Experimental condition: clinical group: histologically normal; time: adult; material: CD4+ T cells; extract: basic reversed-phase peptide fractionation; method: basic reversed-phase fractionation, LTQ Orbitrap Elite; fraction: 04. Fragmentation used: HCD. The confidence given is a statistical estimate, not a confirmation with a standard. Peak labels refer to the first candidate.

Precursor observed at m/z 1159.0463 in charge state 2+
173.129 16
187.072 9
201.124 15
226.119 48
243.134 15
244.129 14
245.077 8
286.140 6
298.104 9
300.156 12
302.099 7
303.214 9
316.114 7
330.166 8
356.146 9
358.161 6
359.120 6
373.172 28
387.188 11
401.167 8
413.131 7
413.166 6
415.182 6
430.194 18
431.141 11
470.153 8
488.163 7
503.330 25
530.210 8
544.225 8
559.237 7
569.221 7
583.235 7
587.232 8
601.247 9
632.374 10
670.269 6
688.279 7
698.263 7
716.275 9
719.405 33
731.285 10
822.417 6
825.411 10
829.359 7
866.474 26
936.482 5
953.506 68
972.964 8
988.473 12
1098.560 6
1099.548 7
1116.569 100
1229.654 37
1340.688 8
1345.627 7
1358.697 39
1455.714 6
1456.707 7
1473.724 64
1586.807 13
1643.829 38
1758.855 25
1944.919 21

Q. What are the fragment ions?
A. int. SL-CO 173.129; int. EG 187.072; int. SL 201.124; b2-H2O 226.119; int. LE 243.134; b2 244.129; int. ED 245.077; int. DGL 286.140; int. EGE-H2O 298.104; int. LEG 300.156; int. GED 302.099; y2 303.214; int. EGE 316.114; int. ESL 330.166; int. LDE 358.161; int. GEDG 359.120; b3 373.172; int. DGLD 401.167; int. EDGL 415.182; b4 430.194; int. EGED 431.141; y4 503.330; b5 559.237; y5 632.374; y6 719.405; b7 731.285; y14^2+ 822.417; y7 866.474; y8-NH3 936.482; y8 953.506; y17^2+ 972.964; y9-H2O 1098.560; y9-NH3 1099.548; y9 1116.569; y10 1229.654; y11-H2O 1340.688; y11 1358.697; y12-H2O 1455.714; y12-NH3 1456.707; y12 1473.724; y13 1586.807; y14 1643.829; y15 1758.855; y17 1944.919

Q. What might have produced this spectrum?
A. (+43.01)-SLEGEDGLDEIYSFSESLRK (confident, 99%)

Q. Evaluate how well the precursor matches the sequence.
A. Error +1.0 ppm vs. calculated m/z 1159.0452.

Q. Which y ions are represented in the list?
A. y2, y4, y5, y6, y7, y8, y9, y10, y11, y12, y13, y14, y15 and y17.